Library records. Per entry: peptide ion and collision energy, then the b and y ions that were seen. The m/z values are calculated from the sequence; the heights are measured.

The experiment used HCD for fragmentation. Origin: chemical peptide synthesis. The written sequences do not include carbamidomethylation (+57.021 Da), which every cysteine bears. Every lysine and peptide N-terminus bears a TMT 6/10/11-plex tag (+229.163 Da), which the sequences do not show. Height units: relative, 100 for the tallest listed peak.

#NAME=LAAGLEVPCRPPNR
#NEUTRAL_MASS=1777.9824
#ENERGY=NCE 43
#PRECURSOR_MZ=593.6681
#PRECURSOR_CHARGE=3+
m/z	int (%)	annotation
175.1190	60	y1+
289.1619	3	y2+
343.2543	48	b1+
386.2146	7	y3+
414.2914	32	b2+
448.7296	23	y7++
483.2674	68	y4+
485.3285	25	b3+
498.2638	31	y8++
542.3500	100	b4+
619.3271	3	y10++
647.8379	2	y11++
648.8684	2	b10++
655.4340	53	b5+
683.3564	5	y12++
718.8750	10	y13++
784.4766	49	b6+
802.9426	4	b13++
883.5450	5	b7+
896.4519	6	y7+

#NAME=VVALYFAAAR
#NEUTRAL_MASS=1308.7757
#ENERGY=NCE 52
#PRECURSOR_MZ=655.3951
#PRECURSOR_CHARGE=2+
m/z	int (%)	annotation
175.1190	97	y1+
246.1561	17	y2+
317.1932	9	y3+
329.2386	92	b1+
388.2303	11	y4+
428.3070	65	b2+
499.3441	100	b3+
535.2987	6	y5+
612.4282	64	b4+
698.3621	3	y6+
775.4915	17	b5+
811.4461	2	y7+
882.4832	2	y8+
922.5599	1	b6+
981.5516	2	y9+

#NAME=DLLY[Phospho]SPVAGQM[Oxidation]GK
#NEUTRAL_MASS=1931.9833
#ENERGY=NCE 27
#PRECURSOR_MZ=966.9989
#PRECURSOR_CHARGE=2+
m/z	int (%)	annotation
345.1971	9	b1+
376.2757	2	y1+
433.2972	3	y2+
458.2812	6	b2+
571.3653	8	b3+
580.3326	2	y3+
765.4127	5	y5+
814.3950	7	b4+
836.4498	7	y6+
901.4269	7	b5+
935.5182	100	y7+
1032.5709	6	y8+
1097.5481	5	b7+
1119.6029	4	y9+
1168.5852	3	b8+
1353.6653	1	b10+
1362.6326	2	y10+
1475.7167	2	y11+
1588.8008	2	y12+

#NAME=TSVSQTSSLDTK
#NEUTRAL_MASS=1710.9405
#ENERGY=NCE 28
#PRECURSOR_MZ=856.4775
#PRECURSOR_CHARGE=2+
m/z	int (%)	annotation
331.2179	14	b1+
376.2757	14	y1+
418.2499	13	b2+
477.3234	100	y2+
517.3184	29	b3+
592.3503	13	y3+
604.3503	10	b4+
705.4344	5	y4+
732.4089	15	b5+
792.4664	9	y5+
833.4566	12	b6+
879.4985	13	y6+
920.4886	6	b7+
980.5461	14	y7+
1007.5207	5	b8+
1108.6047	5	y8+
1120.6047	5	b9+
1195.6367	16	y9+
1235.6317	36	b10+
1336.6793	3	b11+
1381.7372	5	y11+

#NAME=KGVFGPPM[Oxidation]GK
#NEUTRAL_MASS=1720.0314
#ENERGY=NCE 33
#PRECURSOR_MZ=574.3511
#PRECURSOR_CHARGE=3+
m/z	int (%)	annotation
294.2177	3	b1++
322.7284	6	b2++
339.1963	12	y4++
372.2626	45	b3++
376.2757	4	y1+
387.7227	57	y5++
416.2334	11	y6++
433.2972	15	y2+
445.7968	48	b4++
474.3076	100	b5++
489.7676	4	y7++
522.8339	39	b6++
580.3326	6	y3+
587.4281	2	b1+
644.4496	2	b2+
644.8781	5	b8++
677.3854	26	y4+
743.5180	8	b3+
774.4381	7	y5+
831.4596	7	y6+
890.5864	9	b4+
947.6078	18	b5+
978.5280	4	y7+

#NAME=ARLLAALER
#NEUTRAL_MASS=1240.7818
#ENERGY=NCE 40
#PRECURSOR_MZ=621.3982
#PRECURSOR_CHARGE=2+
m/z	int (%)	annotation
175.1190	100	y1+
301.2073	7	b1+
304.1616	6	y2+
342.2419	2	b4++
377.7605	8	b5++
413.2790	18	b6++
417.2456	3	y3+
457.3084	9	b2+
469.8211	11	b7++
488.2827	3	y4+
534.3423	16	b8++
559.3198	8	y5+
570.3925	2	b3+
672.4039	10	y6+
683.4766	3	b4+
754.5137	8	b5+
785.4880	17	y7+
825.5508	18	b6+
938.6348	9	b7+

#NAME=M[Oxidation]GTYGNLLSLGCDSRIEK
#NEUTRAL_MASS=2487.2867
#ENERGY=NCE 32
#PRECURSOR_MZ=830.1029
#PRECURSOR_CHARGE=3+
m/z	int (%)	annotation
376.2757	30	y1+
431.2714	100	y5++
618.4024	10	y3+
895.9852	10	y14++
977.5169	20	y15++
1056.5515	30	y17++
1136.5931	20	y7+

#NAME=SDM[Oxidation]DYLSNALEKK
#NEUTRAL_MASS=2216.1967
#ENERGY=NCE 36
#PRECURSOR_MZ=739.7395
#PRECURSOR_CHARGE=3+
m/z	int (%)	annotation
317.2022	29	b1+
367.2704	57	y2++
376.2757	71	y1+
431.7917	14	y3++
432.2292	86	b2+
488.3338	29	y4++
523.8524	29	y5++
580.8738	29	y6++
624.3898	43	y7++
680.9318	29	y8++
694.2915	57	b4+
762.4635	100	y9++
819.9770	29	y10++
857.3549	29	b5+
862.5762	43	y3+
975.6603	43	y4+
1046.6974	29	y5+
1160.7404	14	y6+
1247.7723	43	y7+